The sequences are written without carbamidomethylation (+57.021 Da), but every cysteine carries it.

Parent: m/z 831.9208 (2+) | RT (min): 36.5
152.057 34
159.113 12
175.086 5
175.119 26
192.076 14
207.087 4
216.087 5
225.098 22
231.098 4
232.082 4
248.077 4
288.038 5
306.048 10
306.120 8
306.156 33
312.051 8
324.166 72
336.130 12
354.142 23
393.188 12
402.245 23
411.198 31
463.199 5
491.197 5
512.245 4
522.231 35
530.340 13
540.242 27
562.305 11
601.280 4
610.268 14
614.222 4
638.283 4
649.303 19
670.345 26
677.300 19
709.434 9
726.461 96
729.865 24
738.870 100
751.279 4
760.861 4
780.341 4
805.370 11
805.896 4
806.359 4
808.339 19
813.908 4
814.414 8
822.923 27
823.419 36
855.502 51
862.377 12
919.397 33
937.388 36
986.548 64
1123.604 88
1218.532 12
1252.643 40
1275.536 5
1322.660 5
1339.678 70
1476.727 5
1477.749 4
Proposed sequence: SVHSEHMEPVKGGIR
Est. probability: 99%
Lower-ranked matches: none
Theoretical neutral mass: 1661.8308 Da | Precursor mass error: -2.2 ppm | Bonds covered: 10 of 14 | Protein match: Glutamate dehydrogenase (SPO1743, Q5LSM4) | Protein positions: 61-75 | Protein's organism: Ruegeria pomeroyi | Observed mass: 1661.827 Da | Order taken from the database: S1-V2, P9-V10, G12-I14
Matched peaks:
152.057 34 ?
159.113 12 a2
175.086 5 ?
175.119 26 y1
192.076 14 ?
207.087 4 internal HS-H2O
216.087 5 ?
225.098 22 internal HS
231.098 4 ?
232.082 4 ?
248.077 4 ?
288.038 5 ?
306.048 10 ?
306.120 8 ?
306.156 33 b3-H2O
312.051 8 ?
324.166 72 b3
336.130 12 internal HSE-H2O
354.142 23 internal HSE
393.188 12 b4-H2O
402.245 23 y4
411.198 31 b4
463.199 5 ?
491.197 5 internal HSEH
512.245 4 a5
522.231 35 b5-H2O
530.340 13 y5
540.242 27 b5
562.305 11 y10^2
601.280 4 ?
610.268 14 ?
614.222 4 ?
638.283 4 ?
649.303 19 a6
670.345 26 y12^2
677.300 19 b6
709.434 9 y7-NH3
726.461 96 y7
729.865 24 y13-H2O^2
738.870 100 y13^2
751.279 4 ?
760.861 4 ?
780.341 4 a7
805.370 11 ?
805.896 4 ?
806.359 4 ?
808.339 19 b7
813.908 4 ?
814.414 8 ?
822.923 27 precursor-H2O^2
823.419 36 precursor-H2O^2 M+1
855.502 51 y8
862.377 12 ?
919.397 33 ?
937.388 36 b8
986.548 64 y9
1123.604 88 y10
1218.532 12 ?
1252.643 40 y11
1275.536 5 ?
1322.660 5 y12-NH3
1339.678 70 y12
1476.727 5 y13
1477.749 4 ?

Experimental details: The study's record names Alteromonas macleodii and Ruegeria pomeroyi DSS-3. The sample: strain: DSS-3; material: cells; medium: glucose + acetate. Protein cleavage by trypsin. The mass spectrometer was Orbitrap Fusion.